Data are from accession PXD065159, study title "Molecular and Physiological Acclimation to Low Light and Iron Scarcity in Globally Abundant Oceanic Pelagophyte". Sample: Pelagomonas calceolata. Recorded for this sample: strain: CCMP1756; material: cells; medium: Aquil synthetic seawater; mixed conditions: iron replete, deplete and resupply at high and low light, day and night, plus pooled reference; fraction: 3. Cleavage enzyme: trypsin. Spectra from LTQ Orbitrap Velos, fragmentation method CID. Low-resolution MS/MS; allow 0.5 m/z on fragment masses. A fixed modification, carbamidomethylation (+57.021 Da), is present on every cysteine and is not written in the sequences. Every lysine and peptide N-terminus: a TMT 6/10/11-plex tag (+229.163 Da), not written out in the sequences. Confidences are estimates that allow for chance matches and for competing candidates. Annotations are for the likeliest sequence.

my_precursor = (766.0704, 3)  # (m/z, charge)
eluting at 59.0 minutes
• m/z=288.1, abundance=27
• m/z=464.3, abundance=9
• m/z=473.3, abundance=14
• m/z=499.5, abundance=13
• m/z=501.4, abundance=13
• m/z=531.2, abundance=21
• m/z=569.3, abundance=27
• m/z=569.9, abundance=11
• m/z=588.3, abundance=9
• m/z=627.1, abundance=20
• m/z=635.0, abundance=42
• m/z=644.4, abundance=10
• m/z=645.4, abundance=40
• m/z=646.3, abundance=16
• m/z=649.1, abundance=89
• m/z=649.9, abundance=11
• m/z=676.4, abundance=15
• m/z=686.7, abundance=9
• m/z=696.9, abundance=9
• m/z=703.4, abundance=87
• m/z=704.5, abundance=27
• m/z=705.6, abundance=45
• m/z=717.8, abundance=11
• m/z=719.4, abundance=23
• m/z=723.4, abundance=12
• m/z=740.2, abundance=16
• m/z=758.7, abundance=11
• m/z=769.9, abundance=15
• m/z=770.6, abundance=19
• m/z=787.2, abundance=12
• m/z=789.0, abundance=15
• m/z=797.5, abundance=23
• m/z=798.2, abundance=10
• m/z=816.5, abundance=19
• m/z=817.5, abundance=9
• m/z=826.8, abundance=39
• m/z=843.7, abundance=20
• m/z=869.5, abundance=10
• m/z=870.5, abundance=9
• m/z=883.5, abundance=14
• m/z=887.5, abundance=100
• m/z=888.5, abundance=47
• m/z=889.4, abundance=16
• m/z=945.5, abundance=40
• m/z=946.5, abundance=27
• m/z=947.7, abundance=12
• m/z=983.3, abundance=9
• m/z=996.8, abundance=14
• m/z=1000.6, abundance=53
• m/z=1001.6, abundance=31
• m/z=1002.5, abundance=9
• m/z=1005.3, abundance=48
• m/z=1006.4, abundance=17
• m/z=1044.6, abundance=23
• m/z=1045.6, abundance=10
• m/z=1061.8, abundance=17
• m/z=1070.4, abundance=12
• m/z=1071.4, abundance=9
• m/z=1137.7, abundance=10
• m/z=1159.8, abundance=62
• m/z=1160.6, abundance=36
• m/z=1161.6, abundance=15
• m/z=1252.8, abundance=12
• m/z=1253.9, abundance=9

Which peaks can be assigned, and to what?
288.1  y2
473.3  a3 or b7^2
501.4  b3
531.2  y5
569.3  y10^2
588.3  b4
627.1  y11^2
645.4  y6
646.3  y6 iso1
649.1  b10^2
676.4  y12^2
703.4  b5
704.5  b5 iso1
705.6  b11^2
769.9  b12^2
797.5  y14^2
816.5  b6
817.5  b6 iso1
826.8  b13^2
883.5  b14^2
887.5  y8
888.5  y8 iso1
945.5  b7
946.5  b7 iso1
1000.6  y9
1001.6  y9 iso1
1005.3  b17^2
1044.6  b8
1045.6  b8 iso1
1061.8  b18^2
1137.7  y10
1252.8  y11
1253.9  y11 iso1

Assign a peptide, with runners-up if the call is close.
{"SAISDLEVDHLELNGGELR": 0.99}

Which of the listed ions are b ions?
b3, b4, b5, b6, b7, b8, b10, b11, b12, b13, b14, b17 and b18.